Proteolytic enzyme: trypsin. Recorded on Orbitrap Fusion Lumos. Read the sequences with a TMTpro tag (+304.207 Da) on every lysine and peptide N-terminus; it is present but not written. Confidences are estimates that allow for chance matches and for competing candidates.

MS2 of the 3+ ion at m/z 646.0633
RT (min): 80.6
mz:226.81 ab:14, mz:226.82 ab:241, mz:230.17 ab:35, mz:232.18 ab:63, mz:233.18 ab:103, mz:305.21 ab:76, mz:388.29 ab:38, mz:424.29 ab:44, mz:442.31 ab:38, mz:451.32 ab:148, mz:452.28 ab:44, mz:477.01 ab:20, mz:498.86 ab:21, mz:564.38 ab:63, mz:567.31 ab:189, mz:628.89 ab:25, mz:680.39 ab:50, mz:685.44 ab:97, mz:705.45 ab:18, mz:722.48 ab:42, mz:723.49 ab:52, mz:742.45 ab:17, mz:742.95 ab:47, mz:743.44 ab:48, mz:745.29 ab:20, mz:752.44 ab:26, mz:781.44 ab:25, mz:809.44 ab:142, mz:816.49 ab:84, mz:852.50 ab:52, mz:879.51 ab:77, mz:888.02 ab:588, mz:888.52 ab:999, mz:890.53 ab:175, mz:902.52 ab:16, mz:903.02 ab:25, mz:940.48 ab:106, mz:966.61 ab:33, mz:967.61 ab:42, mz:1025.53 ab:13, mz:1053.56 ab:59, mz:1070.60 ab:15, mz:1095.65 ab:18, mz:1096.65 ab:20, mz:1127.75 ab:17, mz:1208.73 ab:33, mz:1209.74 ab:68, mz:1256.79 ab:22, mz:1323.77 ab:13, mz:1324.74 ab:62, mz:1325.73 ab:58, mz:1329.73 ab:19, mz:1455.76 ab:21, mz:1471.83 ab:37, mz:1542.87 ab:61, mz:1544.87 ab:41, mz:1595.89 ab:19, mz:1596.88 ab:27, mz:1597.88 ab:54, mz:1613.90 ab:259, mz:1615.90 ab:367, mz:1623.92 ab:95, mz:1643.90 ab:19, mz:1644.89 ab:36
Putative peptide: FDLEMLKK
Probability correct: 0.99
Other contenders: none in contention
PTMs: only the fixed ones
Elemental formula: C71[13C]21H153N13[15N]6O22S
Calculated monoisotopic mass: 1935.1685 Da
Matched intensity: 23%
Bonds covered: 7 of 7
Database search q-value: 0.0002
Neutral mass: 1935.168 Da
Order taken from the database: none
Peaks accounted for: 305.21 is cleaved tag; 424.29 is a1+; 442.31 is y2++; 451.32 is y1+; 452.28 is b1+; 498.86 is y3++; 564.38 is y4++; 567.31 is b2+; 628.89 is y5++; 680.39 is b3+; 685.44 is y6++; 742.95 is y7++; 743.44 is b7++; 781.44 is a4+; 809.44 is b4+; 940.48 is b5+; 1053.56 is b6+; 1127.75 is y4+; 1256.79 is y5+